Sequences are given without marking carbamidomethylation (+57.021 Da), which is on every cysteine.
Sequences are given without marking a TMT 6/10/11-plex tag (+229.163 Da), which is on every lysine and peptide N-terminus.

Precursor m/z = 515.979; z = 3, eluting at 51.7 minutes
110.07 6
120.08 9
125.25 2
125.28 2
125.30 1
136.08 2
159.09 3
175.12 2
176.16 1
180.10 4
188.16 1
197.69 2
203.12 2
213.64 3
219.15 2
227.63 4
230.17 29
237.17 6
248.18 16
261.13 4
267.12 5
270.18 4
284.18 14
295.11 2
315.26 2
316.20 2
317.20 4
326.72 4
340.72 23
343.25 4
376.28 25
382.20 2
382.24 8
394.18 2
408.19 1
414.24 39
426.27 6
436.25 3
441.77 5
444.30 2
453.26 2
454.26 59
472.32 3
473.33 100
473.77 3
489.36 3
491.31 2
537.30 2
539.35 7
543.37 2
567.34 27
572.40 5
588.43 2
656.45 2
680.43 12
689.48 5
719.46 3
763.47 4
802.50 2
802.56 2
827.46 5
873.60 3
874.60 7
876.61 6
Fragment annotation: y2+ at 473.33; b2+ at 454.26; b5++ at 414.24; cleaved tag at 230.17; b3+ at 567.34; y1+ at 376.28; b4++ at 340.72; b3++ at 284.18; b4+ at 680.43; immonium F at 120.08; a3+ at 539.35; a2+ at 426.27; immonium H at 110.07; y2++ at 237.17; internal M[Oxidation]F-CO at 267.12; b5+ at 827.46; y3+ at 572.40; b2++ at 227.63; b1+ at 317.20; b5-CH4SO+ at 763.47; internal LM[Oxidation] at 261.13; b2-H2O+ at 436.25; y4+ at 719.46; y5-CH4SO+ at 802.50; internal M[Oxidation]F at 295.11; internal M[Oxidation]FV at 394.18; b7++ at 537.30; internal LM[Oxidation]F at 408.19
Best hit: SHILM[Oxidation]FVPK
Chance of being right: 99%
Calculated monoisotopic mass: 1544.9155 Da; Bonds covered: 8 of 8; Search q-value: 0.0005; Precursor neutral mass: 1544.915 Da

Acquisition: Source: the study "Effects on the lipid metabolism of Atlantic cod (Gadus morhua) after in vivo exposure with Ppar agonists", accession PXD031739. Sample species: Gadus morhua. Sample conditions: material: liver. Enzyme used for proteolysis: trypsin. Instrument = Q Exactive; fragmentation = HCD.